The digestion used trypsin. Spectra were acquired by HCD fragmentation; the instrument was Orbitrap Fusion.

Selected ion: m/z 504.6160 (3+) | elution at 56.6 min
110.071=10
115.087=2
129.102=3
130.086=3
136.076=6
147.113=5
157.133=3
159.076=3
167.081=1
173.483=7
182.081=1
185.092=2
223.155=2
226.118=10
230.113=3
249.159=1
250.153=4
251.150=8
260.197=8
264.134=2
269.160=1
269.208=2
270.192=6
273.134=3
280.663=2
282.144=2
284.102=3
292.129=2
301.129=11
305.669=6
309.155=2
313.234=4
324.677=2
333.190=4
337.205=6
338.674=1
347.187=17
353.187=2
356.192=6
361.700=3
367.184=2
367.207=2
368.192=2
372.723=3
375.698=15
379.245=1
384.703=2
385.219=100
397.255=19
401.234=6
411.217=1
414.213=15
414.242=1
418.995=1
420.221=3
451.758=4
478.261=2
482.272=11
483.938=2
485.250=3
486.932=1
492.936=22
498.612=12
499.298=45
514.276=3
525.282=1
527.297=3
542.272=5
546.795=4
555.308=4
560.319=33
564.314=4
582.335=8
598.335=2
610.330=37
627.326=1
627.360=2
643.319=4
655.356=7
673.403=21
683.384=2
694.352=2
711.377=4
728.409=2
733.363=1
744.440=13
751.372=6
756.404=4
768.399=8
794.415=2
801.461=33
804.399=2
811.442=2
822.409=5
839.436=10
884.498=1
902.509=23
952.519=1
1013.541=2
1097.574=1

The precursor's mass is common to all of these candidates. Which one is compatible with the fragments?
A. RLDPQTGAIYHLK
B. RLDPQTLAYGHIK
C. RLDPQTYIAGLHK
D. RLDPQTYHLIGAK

Choose A, RLDPQTGAIYHLK.

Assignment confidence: confident, 99%
Identified fragments:
| m/z | ion |
|---|---|
| 385.219 | b3+ |
| 610.330 | b5+ |
| 801.461 | y7+ |
| 560.319 | y4+ |
| 902.509 | y8+ |
| 673.403 | y5+ |
| 397.255 | y3+ |
| 347.187 | b6-H2O++ |
| 375.698 | b7-H2O++ |
| 414.213 | internal-IYH |
| 744.440 | y6+ |
| 498.612 | parent-H2O+++ |
| 482.272 | b4+ |
| 301.129 | internal-YH |
| 110.071 | imm. H |
| 226.118 | internal-PQ |
| 839.436 | b8+ |
| 768.399 | b7+ |
| 260.197 | y2+ |
| 582.335 | a5+ |
| 251.150 | internal-HL |
| 305.669 | b5++ |
| 401.234 | y7++ |
| 751.372 | b7-NH3+ |
| 337.205 | y5++ |
| 136.076 | imm. Y |
| 356.192 | b6++ |
| 270.192 | b2+ |
| 147.113 | y1+ |
| 822.409 | b8-NH3+ |
| 451.758 | y8++ |
| 711.377 | b6+ |
| 555.308 | y10-H2O++ |
| 564.314 | y10++ |
| 485.250 | internal-AIYH |
| 159.076 | internal-TG |
| 230.113 | internal-QT |
| 372.723 | y6++ |
| 129.102 | y1-H2O+ |
| 527.297 | internal-IYHL |
| 130.086 | y1-NH3+ |
| 420.221 | b8++ |
| 273.134 | internal-YH-CO |
| 223.155 | internal-HL-CO |
| 1013.541 | y9-NH3+ |
| 367.207 | b3-H2O+ |
| 368.192 | b3-NH3+ |
| 280.663 | y4++ |
| 811.442 | a8+ |
| 683.384 | a6+ |
| 694.352 | b6-NH3+ |
| 384.703 | b7++ |
| 379.245 | y3-H2O+ |
| 884.498 | y8-H2O+ |
| 1097.574 | b10-H2O+ |
| 952.519 | b9+ |
| 411.217 | b8-H2O++ |